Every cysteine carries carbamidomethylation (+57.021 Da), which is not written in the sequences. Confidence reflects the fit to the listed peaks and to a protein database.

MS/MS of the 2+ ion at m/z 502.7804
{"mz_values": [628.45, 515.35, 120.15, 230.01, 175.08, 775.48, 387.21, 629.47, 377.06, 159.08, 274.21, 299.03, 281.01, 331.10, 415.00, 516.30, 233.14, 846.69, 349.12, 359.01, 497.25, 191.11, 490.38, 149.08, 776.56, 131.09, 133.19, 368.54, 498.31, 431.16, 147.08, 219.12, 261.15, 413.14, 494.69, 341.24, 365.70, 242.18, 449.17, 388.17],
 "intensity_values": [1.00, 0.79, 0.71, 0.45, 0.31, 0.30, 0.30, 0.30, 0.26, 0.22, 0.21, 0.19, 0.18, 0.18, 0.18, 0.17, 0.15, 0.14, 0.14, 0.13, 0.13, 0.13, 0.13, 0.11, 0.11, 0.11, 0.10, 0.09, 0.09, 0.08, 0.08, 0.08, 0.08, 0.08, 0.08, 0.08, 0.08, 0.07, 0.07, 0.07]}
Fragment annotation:
mz,ion
120.15,immonium F
131.09,a1+
159.08,b1+
175.08,y1+
230.01,b2+
274.21,y2+
349.12,a3+
359.01,b3-H2O+
377.06,b3+
387.21,y3+
388.17,y3+ 13C
490.38,b4+
515.35,y4+
516.30,y4+ 13C
628.45,y5+
629.47,y5+ 13C
775.48,y6+
776.56,y6+ 13C
846.69,y7+
Candidate peptides: {"(carb)-DAFLQLVR": 0.90}
Molecular formula: C45H73N13O13; Precursor mass error: +1.2 ppm; Backbone bonds with an ion: 7 of 7; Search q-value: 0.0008; Order not fixed by the main ion series: none

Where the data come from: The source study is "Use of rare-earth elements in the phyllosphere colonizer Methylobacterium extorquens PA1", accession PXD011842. This one is from Methylorubrum extorquens PA1. Recorded for this sample: strain: PA1; material: bacterial cells; setting: in planta (Arabidopsis thaliana phyllosphere). Digestion of the proteins employed trypsin. Run on Orbitrap Fusion, fragmented with HCD. Fragment masses are of low resolution, good to about 0.5 m/z.